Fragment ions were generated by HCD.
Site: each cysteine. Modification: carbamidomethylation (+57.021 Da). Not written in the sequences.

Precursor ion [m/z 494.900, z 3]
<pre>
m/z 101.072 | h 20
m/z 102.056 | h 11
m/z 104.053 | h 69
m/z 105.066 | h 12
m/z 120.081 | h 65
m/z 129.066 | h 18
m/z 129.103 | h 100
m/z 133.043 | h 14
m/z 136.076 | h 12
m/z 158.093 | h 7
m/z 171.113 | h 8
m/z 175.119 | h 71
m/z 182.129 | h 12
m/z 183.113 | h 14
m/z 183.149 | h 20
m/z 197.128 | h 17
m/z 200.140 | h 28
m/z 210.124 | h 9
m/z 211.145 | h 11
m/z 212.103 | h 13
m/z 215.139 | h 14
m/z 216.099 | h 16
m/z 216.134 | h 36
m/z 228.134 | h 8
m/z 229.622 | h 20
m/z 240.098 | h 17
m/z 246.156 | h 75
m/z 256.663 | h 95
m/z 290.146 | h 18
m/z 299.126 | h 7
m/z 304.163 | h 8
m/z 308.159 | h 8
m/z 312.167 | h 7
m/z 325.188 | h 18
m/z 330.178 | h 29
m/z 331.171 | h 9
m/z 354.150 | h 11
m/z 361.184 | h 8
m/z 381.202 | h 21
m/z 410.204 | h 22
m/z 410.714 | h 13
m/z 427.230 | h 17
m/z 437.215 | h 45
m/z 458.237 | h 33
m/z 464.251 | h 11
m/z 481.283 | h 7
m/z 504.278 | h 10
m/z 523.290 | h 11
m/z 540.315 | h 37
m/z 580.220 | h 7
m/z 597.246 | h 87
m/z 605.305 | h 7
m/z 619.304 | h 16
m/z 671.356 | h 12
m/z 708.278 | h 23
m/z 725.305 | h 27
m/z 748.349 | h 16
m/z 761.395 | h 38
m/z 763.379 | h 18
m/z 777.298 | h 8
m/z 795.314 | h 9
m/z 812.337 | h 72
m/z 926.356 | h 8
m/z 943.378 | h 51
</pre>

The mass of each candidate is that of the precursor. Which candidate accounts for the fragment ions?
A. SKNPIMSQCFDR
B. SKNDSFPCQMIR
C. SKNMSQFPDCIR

A fits best.

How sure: 0.98
Interpreted peaks: 101.072 imm(Q) | 104.053 imm(M) | 120.081 imm(F) | 133.043 imm(C(cam)) | 158.093 y1-NH3 | 175.119 y1 | 183.149 int PI-CO | 211.145 int PI | 212.103 int NP | 216.099 int SQ | 216.134 b2 | 290.146 y2 | 299.126 y4^2+ | 312.167 b3-H2O | 325.188 int NPI | 330.178 b3 | 354.150 y5-H2O^2+ | 410.204 b4-NH3 | 427.230 b4 | 437.215 y3 | 523.290 b5-NH3 | 540.315 b5 | 580.220 y4-NH3 | 597.246 y4 | 671.356 b6 | 708.278 y5-NH3 | 725.305 y5 | 795.314 y6-NH3 | 812.337 y6 | 926.356 y7-NH3 | 943.378 y7